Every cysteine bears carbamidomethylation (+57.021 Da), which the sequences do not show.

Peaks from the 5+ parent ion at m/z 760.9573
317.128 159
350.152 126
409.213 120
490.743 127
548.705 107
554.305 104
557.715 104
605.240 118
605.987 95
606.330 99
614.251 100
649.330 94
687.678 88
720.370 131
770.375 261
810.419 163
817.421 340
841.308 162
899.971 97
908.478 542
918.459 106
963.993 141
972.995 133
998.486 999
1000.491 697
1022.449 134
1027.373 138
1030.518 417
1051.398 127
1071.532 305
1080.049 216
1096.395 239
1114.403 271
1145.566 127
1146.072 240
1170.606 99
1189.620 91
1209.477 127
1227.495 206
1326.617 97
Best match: GEDHCLEGESLVGQMVDEPVGVHHSLATPATHYTK
How sure: 90%
PTMs: only the fixed ones
Monoisotopic mass: 3799.7570 Da
Bonds covered: 15 of 34
Species: Homo sapiens
Neutral mass: 3799.750 Da
Peaks accounted for:
908.478 y17(2+)
1030.518 y19(2+)
817.421 y7
1071.532 y20-17(2+)
1114.403 b10
1146.072 y21(2+)+i
1096.395 b10-18
1080.049 y20(2+)
1227.495 b11
810.419 y15(2+)
841.308 b7
317.128 internal GQM
963.993 y18-18(2+)
1027.373 b9
972.995 y18(2+)
720.370 y6
1209.477 b11-18
1145.566 y21(2+)
409.213 y7(2+)
605.240 b11-18(2+)
548.705 b10-18(2+)
918.459 y8
557.715 b10(2+)
614.251 b11(2+)
899.971 y17-17(2+)
605.987 y17(3+)
649.330 y5
1189.620 y11

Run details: The biological material was derived from Homo sapiens. Recorded for this sample: material: peripheral blood mononuclear cell nuclear extract; treatment: none (nuclear proteome); extract: nuclear extract, FASP digest; method: label-free, SAX fractionation; fraction: SAX pH 4. The fragmentation method was HCD.